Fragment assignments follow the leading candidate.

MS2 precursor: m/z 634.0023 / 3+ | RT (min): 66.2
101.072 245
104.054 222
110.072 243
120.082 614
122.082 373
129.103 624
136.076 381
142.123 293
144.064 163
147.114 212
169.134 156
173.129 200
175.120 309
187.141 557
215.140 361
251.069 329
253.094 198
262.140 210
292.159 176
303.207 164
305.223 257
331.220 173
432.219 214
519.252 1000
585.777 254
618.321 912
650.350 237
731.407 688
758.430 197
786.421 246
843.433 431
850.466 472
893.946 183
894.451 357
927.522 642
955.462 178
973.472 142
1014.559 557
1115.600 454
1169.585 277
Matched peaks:
* 519.25 = y5+
* 618.32 = y6+
* 731.41 = y7+
* 927.52 = y9+
* 120.08 = immonium F
* 187.14 = a2+
* 1014.56 = y10+
* 1115.60 = y11+
* 843.43 = y16++
* 215.14 = b2+
* 894.45 = y17++ iso1
* 175.12 = y1+
* 1169.59 = b11+
* 101.07 = immonium Q
* 110.07 = immonium H
* 432.22 = y4+
* 893.95 = y17++
* 955.46 = b9-H2O+
* 973.47 = b9+
Best hit: ITGFQTHTSPVIVSAGER - high
Chemical formula: C83H134N24O27
Error: +0.0 ppm
Intensity explained: 60%
Bonds covered: 10 of 17
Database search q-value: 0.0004
Measured neutral mass: 1898.985 Da
Residues whose order the peaks leave open: G3-H7, P10-V11, A15-E17

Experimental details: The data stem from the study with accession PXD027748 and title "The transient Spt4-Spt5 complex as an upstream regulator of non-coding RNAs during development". The sample was sourced from Paramecium tetraurelia. The study examines the role of the Spt4-Spt5 elongation complex in germline non-coding transcription during meiosis in Paramecium tetraurelia. Cells expressing 3xFLAG-tagged Spt4mB or Spt5m, and control cells, were harvested at the start of the sexual cycle, and anti-FLAG pull-downs were analysed by mass spectrometry to identify interacting proteins. Sample conditions: material: whole-cell extract; time: beginning of sexual cycle (meiosis); medium: WGP medium, then starved; extract: anti-FLAG immunoprecipitate. Digest: trypsin. Instrument = Q Exactive.